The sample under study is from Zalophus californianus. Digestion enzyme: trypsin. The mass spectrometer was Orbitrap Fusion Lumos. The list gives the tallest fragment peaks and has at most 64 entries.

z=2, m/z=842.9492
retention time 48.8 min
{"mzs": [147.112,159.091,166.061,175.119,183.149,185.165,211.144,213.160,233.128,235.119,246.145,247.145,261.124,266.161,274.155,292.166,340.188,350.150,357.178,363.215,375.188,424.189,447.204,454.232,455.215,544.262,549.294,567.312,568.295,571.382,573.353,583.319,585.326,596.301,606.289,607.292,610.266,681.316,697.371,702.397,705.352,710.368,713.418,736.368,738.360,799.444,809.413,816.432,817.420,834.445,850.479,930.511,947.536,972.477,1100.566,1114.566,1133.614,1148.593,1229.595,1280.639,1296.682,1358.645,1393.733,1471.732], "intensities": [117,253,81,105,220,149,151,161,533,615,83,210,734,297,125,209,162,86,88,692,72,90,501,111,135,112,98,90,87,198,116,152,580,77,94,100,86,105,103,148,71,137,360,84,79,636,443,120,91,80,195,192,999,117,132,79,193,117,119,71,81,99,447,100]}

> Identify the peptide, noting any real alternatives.
KYPYWPHKPIENL, 0.99

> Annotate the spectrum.
mz,ion
159.091,immonium W
246.145,y2+
274.155,b2-H2O+
292.166,b2+
340.188,int. PIE
357.178,y3-H2O+
363.215,int. PHK
375.188,y3+
424.189,int. YPY
447.204,int. PYW
454.232,int. PIEN
549.294,int. WPHK
567.312,y9++
568.295,y5-NH3+
573.353,int. PHKPI
585.326,y5+
610.266,int. YPYW
681.316,int. PYWPH
697.371,y11++
702.397,int. PHKPIE
710.368,a5+
713.418,y6+
738.360,b5+
809.413,int. PYWPHK
834.445,parent-NH3++
850.479,y7+
930.511,y8-NH3+
947.536,y8+
972.477,b7+
1100.566,b8+
1133.614,y9+
1296.682,y10+
1393.733,y11+